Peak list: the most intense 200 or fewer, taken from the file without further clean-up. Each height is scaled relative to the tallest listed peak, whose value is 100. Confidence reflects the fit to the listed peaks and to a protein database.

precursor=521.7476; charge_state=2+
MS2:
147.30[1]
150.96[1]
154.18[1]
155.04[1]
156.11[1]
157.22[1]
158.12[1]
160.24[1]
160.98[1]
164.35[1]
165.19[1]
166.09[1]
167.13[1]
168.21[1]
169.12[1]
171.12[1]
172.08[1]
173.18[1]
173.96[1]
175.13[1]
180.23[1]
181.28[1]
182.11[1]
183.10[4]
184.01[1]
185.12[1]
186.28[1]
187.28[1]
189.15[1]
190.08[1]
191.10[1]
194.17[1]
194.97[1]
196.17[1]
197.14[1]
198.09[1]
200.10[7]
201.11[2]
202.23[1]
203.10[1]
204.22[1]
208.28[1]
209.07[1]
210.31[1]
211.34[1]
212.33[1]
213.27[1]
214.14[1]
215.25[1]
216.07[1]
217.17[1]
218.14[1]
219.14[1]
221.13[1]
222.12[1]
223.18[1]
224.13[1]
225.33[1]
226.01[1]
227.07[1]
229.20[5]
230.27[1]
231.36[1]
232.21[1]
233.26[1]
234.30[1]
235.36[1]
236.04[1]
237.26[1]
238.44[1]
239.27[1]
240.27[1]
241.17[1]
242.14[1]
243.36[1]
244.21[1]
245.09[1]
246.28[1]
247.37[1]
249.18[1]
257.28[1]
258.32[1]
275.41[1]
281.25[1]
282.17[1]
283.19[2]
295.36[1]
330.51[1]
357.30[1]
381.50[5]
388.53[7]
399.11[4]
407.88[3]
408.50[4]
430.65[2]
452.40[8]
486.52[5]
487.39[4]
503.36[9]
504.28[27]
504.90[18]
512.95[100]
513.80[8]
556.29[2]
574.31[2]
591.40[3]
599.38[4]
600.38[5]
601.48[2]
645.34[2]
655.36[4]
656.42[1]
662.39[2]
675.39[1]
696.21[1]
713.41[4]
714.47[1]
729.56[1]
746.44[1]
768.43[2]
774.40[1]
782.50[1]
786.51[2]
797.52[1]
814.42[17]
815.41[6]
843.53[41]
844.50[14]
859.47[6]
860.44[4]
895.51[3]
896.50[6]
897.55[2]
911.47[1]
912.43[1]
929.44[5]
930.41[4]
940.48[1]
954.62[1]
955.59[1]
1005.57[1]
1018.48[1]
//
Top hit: IDTNFASM(ox)K [almost certain, 99%]
Mods: oxidation on M8
Chemical formula: C44H71N11O16S
Monoisotopic mass: 1041.4801 Da
Precursor error: +0.5 ppm
Share of listed intensity explained: 43%
Bonds covered: 7 of 8
Protein match: Slr1572 protein (slr1572, P74605)
Organism: Synechocystis sp.
Order not shown by the fragments: S7-M8
Ions assigned: 229.20 = b2 | 407.88 = y7^2 | 452.40 = y4 | 512.95 = prec-H2O^2 | 591.40 = b5 | 599.38 = y5 | 662.39 = b6 | 713.41 = y6 | 714.47 = y6 isotope | 814.42 = y7 | 815.41 = y7 isotope | 896.50 = b8 | 897.55 = b8 isotope | 929.44 = y8 | 930.41 = y8 isotope

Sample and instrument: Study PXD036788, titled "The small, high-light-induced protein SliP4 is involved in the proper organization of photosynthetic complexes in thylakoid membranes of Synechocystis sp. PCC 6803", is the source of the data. Material from Synechocystis sp. PCC 6803 was analysed. The sample was digested using trypsin. Measured on LTQ Orbitrap Velos. Fragments were measured at unit resolution, so match them within 0.5 m/z.